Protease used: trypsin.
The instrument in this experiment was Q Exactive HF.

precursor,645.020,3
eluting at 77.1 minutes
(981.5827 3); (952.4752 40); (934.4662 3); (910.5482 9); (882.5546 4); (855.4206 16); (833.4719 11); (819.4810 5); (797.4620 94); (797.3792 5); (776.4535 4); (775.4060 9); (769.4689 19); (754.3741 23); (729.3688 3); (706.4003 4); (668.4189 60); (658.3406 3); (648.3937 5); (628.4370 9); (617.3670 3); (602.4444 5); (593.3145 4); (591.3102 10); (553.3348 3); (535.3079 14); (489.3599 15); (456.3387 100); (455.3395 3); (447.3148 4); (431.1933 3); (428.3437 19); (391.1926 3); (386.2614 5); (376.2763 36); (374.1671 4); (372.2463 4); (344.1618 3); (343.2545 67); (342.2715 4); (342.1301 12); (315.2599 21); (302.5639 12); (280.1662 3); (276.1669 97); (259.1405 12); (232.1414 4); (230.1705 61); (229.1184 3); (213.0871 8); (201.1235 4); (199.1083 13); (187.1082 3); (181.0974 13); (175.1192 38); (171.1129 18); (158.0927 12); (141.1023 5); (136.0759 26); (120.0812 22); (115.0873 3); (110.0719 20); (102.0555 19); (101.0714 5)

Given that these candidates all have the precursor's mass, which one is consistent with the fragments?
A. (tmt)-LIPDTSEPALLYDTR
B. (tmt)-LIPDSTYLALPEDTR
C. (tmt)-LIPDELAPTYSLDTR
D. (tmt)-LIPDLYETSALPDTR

C ((tmt)-LIPDELAPTYSLDTR). Matched b and y ion counts: 7 for A, 6 for B, 13 for C and 6 for D.

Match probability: 99%
Fragment ions: 175.12 is y1; 276.17 is y2; 391.19 is y3; 591.31 is y5; 754.37 is y6; 855.42 is y7; 952.48 is y8; 343.25 is b1; 456.34 is b2; 668.42 is b4; 797.46 is b5; 910.55 is b6; 981.58 is b7; 158.09 is y1-NH3; 259.14 is y2-NH3; 374.17 is y3-NH3; 934.47 is y8-H2O; 315.26 is a1; 428.34 is a2; 769.47 is a5; 882.55 is a6; 171.11 is internal PT-CO; 181.10 is internal PT-H2O; 199.11 is internal PT; 201.12 is internal SL; 213.09 is internal PD; 229.12 is internal LD; 342.13 is internal PDE; 102.06 is immonium E; 136.08 is immonium Y; 230.17 is cleaved tag